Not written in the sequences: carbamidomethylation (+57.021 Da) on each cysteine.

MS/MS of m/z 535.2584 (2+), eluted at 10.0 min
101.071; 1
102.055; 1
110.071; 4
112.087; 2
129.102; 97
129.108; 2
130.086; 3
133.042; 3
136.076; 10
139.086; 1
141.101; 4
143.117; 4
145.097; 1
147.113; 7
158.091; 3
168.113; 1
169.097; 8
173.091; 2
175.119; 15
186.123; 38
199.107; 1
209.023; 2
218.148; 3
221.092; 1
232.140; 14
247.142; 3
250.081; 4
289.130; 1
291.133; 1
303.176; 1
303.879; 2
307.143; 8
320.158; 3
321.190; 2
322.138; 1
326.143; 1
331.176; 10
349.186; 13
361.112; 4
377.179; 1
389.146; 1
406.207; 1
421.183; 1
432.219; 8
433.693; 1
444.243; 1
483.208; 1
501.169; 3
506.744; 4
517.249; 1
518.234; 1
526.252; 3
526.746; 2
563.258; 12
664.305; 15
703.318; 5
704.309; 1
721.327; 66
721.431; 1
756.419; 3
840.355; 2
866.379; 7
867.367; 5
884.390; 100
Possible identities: {"GKYGTMAEGR": 0.99}
PTMs: none; Elemental formula: C44H72N14O15S; Calculated monoisotopic mass: 1068.5022 Da; Intensity explained: 66%; Bonds covered: 8 of 9; From protein: GTPase IMAP family member 5 (GIMAP5, Q96F15); Protein positions: 7-16; Taxon: Homo sapiens; Measured neutral mass: 1068.502 Da; Stretches of unproven order: A7-E8
Ion assignments: {"imm E": 102.06, "imm R-17": 112.09, "imm Y": 136.08, "y1-17": 158.09, "b2-18": 168.11, "b2-17": 169.10, "y1": 175.12, "b2": 186.12, "internal YG": 221.09, "y2": 232.14, "a3": 321.19, "internal YGT": 322.14, "b3-18": 331.18, "b3": 349.19, "internal MAEG": 389.15, "b4": 406.21, "y4": 432.22, "y8-18^2": 433.69, "y9^2": 506.74, "parent-18^2": 526.25, "parent-17^2": 526.75, "y5": 563.26, "y6": 664.31, "y7-18": 703.32, "y7": 721.33, "y8-18": 866.38, "y8-17": 867.37, "y8": 884.39}

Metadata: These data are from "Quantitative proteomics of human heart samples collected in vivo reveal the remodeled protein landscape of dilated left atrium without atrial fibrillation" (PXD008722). Taxonomy: Homo sapiens. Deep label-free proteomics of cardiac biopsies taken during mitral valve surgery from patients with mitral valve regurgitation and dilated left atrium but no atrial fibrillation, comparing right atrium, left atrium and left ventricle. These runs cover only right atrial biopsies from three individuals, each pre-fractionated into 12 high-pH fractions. Conditions of this sample: material: right atrium biopsy; clinical group: mitral valve regurgitation; fraction: 2. The sample was digested using trypsin. Instrument used: Q Exactive. Fragmentation used: HCD.